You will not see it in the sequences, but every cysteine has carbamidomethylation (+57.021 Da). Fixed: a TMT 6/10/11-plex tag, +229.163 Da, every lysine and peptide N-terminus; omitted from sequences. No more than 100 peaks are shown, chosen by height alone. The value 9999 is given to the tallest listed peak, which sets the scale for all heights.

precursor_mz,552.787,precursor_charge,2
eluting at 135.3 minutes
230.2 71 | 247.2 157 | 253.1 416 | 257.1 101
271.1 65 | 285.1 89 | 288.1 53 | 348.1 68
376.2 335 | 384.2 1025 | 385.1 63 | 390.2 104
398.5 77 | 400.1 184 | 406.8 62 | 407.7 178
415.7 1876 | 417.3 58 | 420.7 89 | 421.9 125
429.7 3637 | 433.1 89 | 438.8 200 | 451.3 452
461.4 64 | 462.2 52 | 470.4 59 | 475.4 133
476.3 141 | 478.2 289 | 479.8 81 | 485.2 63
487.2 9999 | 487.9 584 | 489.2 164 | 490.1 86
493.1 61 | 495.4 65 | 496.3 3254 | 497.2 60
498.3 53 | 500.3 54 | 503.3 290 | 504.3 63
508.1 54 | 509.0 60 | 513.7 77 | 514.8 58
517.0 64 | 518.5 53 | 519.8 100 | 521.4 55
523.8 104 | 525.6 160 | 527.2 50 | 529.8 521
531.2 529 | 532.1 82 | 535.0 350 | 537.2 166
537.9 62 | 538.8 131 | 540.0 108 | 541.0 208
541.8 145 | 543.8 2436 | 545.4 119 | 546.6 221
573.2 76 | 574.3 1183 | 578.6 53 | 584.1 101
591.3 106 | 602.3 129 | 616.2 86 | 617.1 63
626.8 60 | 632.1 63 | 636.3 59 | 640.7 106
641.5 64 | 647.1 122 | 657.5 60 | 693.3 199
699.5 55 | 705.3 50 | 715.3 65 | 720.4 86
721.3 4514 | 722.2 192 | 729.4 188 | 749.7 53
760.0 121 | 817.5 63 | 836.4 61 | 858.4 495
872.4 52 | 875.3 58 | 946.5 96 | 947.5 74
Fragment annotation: 384.2: y3 +HDI, 531.2: y4 +F, 503.3: b2 +CL, 574.3: b3 +A, 721.3: b4 +F, 858.4: b5 +H, 429.7: b5++, 487.2: b6++ +D, 543.8: prec-H2O++, 385.1: y3 isotope, 504.3: b2 isotope, 532.1: y4 isotope, 722.2: b4 isotope
Putative peptide: CLAFHDI (99%)
Modified residues: only the fixed ones
Elemental formula: C47[13C]4H78N11[15N]O13S
Intensity explained: 61%
Bonds covered: 5 of 6
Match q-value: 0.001
Neutral mass: 1103.559 Da
Termini: one end was not made by the enzyme

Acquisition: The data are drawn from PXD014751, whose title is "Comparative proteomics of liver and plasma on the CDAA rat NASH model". The sample is from Rattus norvegicus. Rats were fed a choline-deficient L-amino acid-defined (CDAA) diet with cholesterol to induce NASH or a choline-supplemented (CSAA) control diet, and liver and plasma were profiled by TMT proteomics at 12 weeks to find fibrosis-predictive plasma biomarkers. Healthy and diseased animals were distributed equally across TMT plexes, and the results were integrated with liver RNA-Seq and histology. Recorded for this sample: strain: Han Wistar (RjHan:WI); time: 12 weeks on diet; diet: CDAA and CSAA animals mixed in one TMT plex. Proteolysis: trypsin. Precursors were fragmented using CID; instrument: Orbitrap Fusion Lumos. Fragments were measured at unit resolution, so match them within 0.5 m/z.